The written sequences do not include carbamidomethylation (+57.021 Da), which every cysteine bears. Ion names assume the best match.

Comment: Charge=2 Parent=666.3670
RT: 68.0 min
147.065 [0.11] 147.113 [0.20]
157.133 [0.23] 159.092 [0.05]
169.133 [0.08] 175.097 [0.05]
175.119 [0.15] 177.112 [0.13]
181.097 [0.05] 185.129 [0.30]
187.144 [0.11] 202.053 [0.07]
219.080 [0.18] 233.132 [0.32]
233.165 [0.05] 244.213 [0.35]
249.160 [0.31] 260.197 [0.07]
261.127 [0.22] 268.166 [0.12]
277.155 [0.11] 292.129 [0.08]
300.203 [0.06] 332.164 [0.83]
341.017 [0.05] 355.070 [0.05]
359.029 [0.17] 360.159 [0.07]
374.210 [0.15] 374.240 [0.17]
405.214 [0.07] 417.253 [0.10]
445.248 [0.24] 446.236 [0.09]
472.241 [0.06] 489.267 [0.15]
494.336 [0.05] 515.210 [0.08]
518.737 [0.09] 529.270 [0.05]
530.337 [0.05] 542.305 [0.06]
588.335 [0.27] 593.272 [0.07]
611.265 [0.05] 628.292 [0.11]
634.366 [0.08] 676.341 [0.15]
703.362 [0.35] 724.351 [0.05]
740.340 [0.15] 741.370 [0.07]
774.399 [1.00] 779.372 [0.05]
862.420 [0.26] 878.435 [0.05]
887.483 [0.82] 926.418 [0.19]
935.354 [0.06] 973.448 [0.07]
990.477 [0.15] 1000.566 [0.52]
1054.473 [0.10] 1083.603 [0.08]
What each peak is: 147.113 (y1), 260.197 (y2), 374.240 (y3), 489.267 (y4), 588.335 (y5), 703.362 (y6), 774.399 (y7), 887.483 (y8), 1000.566 (y9), 185.129 (b2), 332.164 (b3), 445.248 (b4), 472.241 (y4-NH3), 1083.603 (y10-CH4SO), 268.166 (b3-CH4SO), 494.336 (b5-CH4SO), 157.133 (a2), 417.253 (a4), 634.366 (precursor-CH4SO^2), 219.080 (int(AM[Oxidation])), 233.132 (int(M[Oxidation]L-CO)), 261.127 (int(M[Oxidation]L)), 374.210 (int(M[Oxidation]LL))
Potential peptides: {"LAM[Oxidation]LLADVDNIK": 0.99}
Modifications: oxidation on M3; Calculated mass: 1330.7166 Da; Error: +2.1 ppm; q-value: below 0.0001; Organism: Entamoeba histolytica; Neutral mass: 1330.719 Da; Order not fixed by the main ion series: L1-A2
Probably mixed in: IYQWFM[Oxidation]GVDR (2+), giving 175.119 (y1), 277.155 (b2), 405.214 (b3), 446.236 (y4), 593.272 (y5), 740.340 (y6), 926.418 (y7), 1054.473 (y8)

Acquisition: Material from Entamoeba histolytica HM-1:IMSS was analysed. Recorded for this sample: strain: HM-1:IMSS; material: trophozoites; genotype: HA-EhRacM overexpression; treatment: DSP crosslinking; medium: BIS medium; extract: anti-HA co-immunoprecipitation eluate. The protein sample was treated with trypsin for digestion. Spectra from Orbitrap Fusion Lumos.